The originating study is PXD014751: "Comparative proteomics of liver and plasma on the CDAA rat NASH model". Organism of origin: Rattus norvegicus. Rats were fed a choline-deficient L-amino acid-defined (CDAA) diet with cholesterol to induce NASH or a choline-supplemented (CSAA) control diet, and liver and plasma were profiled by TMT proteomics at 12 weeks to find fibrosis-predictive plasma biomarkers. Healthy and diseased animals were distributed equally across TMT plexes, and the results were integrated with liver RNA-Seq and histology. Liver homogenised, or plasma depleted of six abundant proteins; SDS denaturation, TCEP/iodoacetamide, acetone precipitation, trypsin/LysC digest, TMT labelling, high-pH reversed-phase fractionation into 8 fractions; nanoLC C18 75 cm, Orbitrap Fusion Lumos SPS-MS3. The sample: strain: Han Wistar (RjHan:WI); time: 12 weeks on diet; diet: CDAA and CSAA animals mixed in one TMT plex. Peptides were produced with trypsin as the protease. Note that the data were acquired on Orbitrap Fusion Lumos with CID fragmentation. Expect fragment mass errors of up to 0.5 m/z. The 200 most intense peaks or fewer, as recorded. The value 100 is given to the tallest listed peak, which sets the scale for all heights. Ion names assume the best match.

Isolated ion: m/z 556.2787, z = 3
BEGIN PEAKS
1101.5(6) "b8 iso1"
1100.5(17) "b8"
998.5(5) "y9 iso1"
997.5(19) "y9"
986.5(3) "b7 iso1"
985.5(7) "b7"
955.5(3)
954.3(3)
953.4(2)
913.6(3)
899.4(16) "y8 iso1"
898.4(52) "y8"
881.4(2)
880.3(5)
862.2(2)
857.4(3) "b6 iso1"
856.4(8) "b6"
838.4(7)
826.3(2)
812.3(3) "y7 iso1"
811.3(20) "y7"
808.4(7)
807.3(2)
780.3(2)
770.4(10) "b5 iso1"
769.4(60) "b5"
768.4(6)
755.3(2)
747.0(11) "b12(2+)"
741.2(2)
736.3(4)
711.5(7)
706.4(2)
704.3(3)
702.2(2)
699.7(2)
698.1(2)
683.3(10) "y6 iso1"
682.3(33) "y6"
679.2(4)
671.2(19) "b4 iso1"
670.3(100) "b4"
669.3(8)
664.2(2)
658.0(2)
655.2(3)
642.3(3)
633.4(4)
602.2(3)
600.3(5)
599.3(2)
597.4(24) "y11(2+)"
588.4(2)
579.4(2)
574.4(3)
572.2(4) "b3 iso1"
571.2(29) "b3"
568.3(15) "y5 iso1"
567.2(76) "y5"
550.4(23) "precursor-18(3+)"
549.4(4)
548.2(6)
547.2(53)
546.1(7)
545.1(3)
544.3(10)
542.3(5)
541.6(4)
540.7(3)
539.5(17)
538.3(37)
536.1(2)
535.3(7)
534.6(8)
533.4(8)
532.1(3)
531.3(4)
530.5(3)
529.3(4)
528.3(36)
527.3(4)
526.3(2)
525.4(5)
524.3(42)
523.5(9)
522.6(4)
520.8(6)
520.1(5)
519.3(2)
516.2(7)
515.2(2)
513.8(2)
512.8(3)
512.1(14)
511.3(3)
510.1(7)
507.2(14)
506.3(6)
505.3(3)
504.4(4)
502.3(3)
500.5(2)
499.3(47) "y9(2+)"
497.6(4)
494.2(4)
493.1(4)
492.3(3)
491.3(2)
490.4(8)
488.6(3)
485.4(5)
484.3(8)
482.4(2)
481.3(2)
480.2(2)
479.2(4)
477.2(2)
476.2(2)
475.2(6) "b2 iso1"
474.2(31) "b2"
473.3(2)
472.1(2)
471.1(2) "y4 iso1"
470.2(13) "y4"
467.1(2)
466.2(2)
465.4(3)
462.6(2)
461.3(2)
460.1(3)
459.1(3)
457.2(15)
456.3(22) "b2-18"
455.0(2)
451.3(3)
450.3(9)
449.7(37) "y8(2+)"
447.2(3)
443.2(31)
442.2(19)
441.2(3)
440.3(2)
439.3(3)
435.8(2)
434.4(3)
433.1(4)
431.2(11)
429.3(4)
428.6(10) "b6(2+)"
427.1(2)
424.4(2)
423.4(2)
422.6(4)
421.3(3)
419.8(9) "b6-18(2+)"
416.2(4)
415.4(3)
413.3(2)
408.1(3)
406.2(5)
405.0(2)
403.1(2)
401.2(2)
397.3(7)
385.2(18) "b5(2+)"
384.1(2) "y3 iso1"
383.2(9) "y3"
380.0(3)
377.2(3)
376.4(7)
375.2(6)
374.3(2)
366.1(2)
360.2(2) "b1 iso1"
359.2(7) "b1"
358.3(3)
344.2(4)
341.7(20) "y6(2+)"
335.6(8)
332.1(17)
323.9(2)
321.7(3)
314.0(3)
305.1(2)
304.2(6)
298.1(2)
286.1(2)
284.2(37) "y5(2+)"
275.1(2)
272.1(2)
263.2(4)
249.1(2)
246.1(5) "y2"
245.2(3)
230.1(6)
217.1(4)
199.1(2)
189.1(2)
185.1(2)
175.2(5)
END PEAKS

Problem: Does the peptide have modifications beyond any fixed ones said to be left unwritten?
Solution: Yes. The peptide carries the following: a TMT 6/10/11-plex tag on the N-terminus.

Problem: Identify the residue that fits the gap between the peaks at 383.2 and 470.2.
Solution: For a gap of 87.0, the match is serine (S), with residue mass 87.0.

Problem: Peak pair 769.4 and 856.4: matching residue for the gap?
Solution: Taking the difference yields 87.0, in agreement with serine (S), residue mass 87.0.

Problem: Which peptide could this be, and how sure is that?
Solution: [TMT6plex]-EDPVVSEDPSHAR
Confidence: 0.99

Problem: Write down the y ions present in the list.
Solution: y2, y3, y4, y5, y6, y7, y8, y9 and y11.

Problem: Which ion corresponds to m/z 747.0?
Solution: The ion b12(2+) accounts for m/z 747.0: the first 12 residues (EDPVVSEDPSHA), charge 2+.